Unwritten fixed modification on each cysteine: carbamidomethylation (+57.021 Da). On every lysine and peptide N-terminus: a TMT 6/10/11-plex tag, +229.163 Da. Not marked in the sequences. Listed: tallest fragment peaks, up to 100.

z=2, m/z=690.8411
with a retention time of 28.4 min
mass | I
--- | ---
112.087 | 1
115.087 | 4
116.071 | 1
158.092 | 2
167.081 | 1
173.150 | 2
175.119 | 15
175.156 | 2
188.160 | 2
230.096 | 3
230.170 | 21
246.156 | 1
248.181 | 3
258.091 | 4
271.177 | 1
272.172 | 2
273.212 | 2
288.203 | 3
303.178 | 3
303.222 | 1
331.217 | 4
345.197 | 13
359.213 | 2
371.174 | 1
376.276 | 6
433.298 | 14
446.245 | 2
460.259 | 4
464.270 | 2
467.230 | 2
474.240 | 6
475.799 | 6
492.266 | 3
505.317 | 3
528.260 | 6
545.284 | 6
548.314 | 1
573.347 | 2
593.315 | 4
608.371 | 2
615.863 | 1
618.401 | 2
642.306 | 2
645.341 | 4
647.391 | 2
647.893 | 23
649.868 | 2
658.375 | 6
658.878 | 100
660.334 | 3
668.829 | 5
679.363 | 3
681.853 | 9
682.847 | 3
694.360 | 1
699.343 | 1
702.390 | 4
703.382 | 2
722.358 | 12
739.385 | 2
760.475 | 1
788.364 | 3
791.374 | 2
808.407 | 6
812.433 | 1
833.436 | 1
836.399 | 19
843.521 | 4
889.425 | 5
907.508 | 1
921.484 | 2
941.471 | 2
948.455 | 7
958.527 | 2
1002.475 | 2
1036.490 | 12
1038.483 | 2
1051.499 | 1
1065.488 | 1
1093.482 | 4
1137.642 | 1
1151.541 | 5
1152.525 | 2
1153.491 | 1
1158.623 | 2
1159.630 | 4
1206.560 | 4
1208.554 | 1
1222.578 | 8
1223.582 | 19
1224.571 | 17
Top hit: DFTENPCLR, probability 0.99
Modified residues: only the fixed ones | Chemical formula: C56[13C]4H94N15[15N]O19S | Share of listed intensity explained: 28% | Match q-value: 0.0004 | Source protein: GDNF family receptor alpha-2 (Gfra2, O08842) | Protein's organism: Mus musculus | Precursor neutral mass: 1379.668 Da
Peak annotations: tag ion (230.170) | b5 (836.399) | y1 (175.119) | b1 (345.197) | b4 (722.358) | y8 (1036.490) | y4 (545.284) | y4-NH3 (528.260) | y7 (889.425) | b3 (593.315) | b7 (1093.482) | b8 (1206.560) | b2 (492.266) | y2 (288.203) | a2 (464.270) | y5-NH3 (642.306) | y1-NH3 (158.092) | a7 (1065.488) | a4 (694.360) | y2-NH3 (271.177) | PCL internal (371.174) | imm(R-NH3) (112.087)
Probably co-isolated: TEIEMDGK, charge 2, m/z 690.87; its peaks: y1 (376.276) | y2 (433.298) | b2 (460.259) | b3 (573.347) | y4 (679.363) | b4 (702.390) | y5 (808.407) | b6 (948.455)

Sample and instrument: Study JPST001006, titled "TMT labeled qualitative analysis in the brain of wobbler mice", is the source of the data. Organism: Mus musculus. Sample details: material: brain; tmt mix: wobbler and wild type; fraction: 5. The sample was digested using trypsin. Instrument of acquisition: Q Exactive.